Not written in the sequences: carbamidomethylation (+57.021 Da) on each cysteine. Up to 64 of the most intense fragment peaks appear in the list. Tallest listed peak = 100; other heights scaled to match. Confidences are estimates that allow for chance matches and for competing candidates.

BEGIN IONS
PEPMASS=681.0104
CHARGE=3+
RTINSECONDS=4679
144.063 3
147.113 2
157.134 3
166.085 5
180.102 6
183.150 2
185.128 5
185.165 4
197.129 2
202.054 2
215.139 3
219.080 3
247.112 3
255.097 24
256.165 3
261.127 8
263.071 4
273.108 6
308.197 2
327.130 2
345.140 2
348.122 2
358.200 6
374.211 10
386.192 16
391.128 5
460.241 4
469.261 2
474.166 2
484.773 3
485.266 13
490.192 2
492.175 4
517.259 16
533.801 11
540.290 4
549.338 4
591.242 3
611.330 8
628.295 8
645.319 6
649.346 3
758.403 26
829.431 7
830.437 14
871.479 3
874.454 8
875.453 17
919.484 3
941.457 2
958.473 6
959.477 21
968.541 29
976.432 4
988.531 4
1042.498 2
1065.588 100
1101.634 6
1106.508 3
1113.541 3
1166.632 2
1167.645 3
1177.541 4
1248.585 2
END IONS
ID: [Acetyl]-TEIVM[Oxidation]DQTPPILQGPSEK
Certainty: 99%
Modifications: acetylation on the N-terminus and oxidation on M5
Formula: C88H145N21O32S
Monoisotopic mass: 2040.0085 Da
Intensity explained: 60%
Bond coverage: 13 of 17
Protein: NEDD8-activating enzyme E1 regulatory subunit (SMACR_03792, A0A8S9A5Z7)
Position in protein: 2-19
Organism: Sordaria macrospora
Peak assignments: 1065.59 y10, 968.54 y9, 758.40 y7, 255.10 b2-H2O, 386.19 b3, 517.26 y5, 485.27 b4, 628.30 y6-NH3, 273.11 b2, 645.32 y6, 358.20 a3, 391.13 internal M[Oxidation]DQ, 460.24 y4, 492.18 internal M[Oxidation]DQT, 549.34 internal PPILQ, 976.43 b8, 263.07 internal M[Oxidation]D, 247.11 internal VM[Oxidation], 484.77 y9^2+, 871.48 y8, 144.06 b1, 147.11 y1, 327.13 internal DQT-H2O, 490.19 internal VM[Oxidation]DQ, 1166.63 y11, 308.20 internal PPI, 345.14 internal DQT
Likely co-fragmented peptide: LAAM[Oxidation]EAFAAFFR, 2+, precursor 680.84. Ions: 185.13 b2, 256.17 b3, 540.29 y4, 611.33 y5, 829.43 y7, 958.47 y8

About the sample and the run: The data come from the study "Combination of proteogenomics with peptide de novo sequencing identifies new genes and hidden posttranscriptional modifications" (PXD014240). Sample source (organism): Sordaria macrospora. Conditions of this sample: strain: R19027 (wild type); genotype: wild type; genome: PRJNA391581; material: mycelium; time: 7 days; medium: BMM liquid medium; method: trypsin digestion, pH 8. The peptides come from proteins digested with trypsin.